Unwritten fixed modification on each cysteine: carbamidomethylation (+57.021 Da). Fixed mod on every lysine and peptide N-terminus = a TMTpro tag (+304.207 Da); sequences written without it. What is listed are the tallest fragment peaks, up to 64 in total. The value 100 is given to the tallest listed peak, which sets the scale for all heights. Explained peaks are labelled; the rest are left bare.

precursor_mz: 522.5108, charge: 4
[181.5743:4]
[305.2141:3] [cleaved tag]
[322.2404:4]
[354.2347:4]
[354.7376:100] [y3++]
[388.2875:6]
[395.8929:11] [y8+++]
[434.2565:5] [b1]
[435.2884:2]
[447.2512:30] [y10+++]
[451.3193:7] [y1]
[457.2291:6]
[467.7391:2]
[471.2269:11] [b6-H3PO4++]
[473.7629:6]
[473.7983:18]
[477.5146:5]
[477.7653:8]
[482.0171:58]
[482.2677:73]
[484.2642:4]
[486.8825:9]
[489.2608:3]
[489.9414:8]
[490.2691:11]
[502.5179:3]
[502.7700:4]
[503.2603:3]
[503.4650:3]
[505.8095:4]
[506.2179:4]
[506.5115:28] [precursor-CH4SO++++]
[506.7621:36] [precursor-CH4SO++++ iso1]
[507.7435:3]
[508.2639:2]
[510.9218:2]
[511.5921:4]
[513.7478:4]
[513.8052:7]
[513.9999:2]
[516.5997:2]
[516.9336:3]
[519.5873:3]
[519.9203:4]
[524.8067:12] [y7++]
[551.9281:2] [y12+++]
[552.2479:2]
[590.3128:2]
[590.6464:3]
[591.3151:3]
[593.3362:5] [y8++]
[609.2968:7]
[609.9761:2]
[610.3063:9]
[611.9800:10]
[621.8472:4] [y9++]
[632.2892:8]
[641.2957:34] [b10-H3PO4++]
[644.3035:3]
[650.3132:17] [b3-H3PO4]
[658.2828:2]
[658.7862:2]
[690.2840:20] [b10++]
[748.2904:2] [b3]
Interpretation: EM[+15.9949]S[+79.9663]PGHGPGETRK [99%]
PTMs: oxidation on M2 and phosphorylation on S3 | Molecular formula: C72[13C]14H142N21[15N]4O30PS | Monoisotopic mass: 2086.0164 Da | Precursor error: -1.1 ppm | Explained intensity: 49% | Bonds covered: 7 of 12 | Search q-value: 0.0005 | Residues whose order the peaks leave open: M2-S3, G7-E10, T11-R12

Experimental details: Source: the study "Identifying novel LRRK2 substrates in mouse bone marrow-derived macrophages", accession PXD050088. Taxon: Mus musculus. Cleavage enzyme: trypsin. Instrument = Orbitrap Eclipse; fragmentation = CID.